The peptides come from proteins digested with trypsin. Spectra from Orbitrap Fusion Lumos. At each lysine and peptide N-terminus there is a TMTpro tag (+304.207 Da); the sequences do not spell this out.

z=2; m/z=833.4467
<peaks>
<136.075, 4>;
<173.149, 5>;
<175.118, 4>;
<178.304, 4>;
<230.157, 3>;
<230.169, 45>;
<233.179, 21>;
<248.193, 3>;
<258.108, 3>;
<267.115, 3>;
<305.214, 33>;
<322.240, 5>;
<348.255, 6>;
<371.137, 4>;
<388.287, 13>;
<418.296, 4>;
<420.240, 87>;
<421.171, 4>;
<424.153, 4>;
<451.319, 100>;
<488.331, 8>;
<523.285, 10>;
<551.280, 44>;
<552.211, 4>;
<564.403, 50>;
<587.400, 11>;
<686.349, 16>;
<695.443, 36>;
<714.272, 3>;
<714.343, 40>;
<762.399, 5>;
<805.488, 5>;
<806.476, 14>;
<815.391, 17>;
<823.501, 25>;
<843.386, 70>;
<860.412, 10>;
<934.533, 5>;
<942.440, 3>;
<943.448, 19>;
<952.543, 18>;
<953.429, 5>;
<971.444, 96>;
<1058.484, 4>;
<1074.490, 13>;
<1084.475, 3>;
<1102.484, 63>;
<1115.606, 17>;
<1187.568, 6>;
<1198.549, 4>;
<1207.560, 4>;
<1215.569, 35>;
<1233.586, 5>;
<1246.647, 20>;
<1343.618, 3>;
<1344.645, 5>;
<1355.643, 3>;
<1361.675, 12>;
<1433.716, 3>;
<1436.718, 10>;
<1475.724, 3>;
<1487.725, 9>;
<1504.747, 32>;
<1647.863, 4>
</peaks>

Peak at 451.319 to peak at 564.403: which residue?
Spacing 113.084 -> leucine or isoleucine (L/I), residue mass 113.084.

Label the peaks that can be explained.
136.075 [imm. Y]; 258.108 [internal EQ]; 305.214 [tag ion]; 420.240 [b(1)]; 421.171 [internal YEQ]; 424.153 [internal MYE]; 451.319 [y(1)]; 523.285 [a(2)]; 551.280 [b(2)]; 552.211 [internal MYEQ]; 564.403 [y(2)]; 686.349 [a(3)]; 695.443 [y(3)]; 714.343 [b(3)]; 805.488 [y(4)-H2O]; 806.476 [y(4)-NH3]; 815.391 [a(4)]; 823.501 [y(4)]; 843.386 [b(4)]; 934.533 [y(5)-H2O]; 943.448 [a(5)]; 952.543 [y(5)]; 953.429 [b(5)-H2O]; 971.444 [b(5)]; 1074.490 [a(6)]; 1084.475 [b(6)-H2O]; 1102.484 [b(6)]; 1115.606 [y(6)]; 1187.568 [a(7)]; 1198.549 [b(7)-NH3]; 1215.569 [b(7)]; 1246.647 [y(7)]

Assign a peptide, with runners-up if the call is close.
DMYEQMLK
Conf.: secure, 99%

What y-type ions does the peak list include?
y1, y2, y3, y4, y5, y6 and y7.

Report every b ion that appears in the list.
b1, b2, b3, b4, b5, b6 and b7.

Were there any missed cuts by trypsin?
It has none.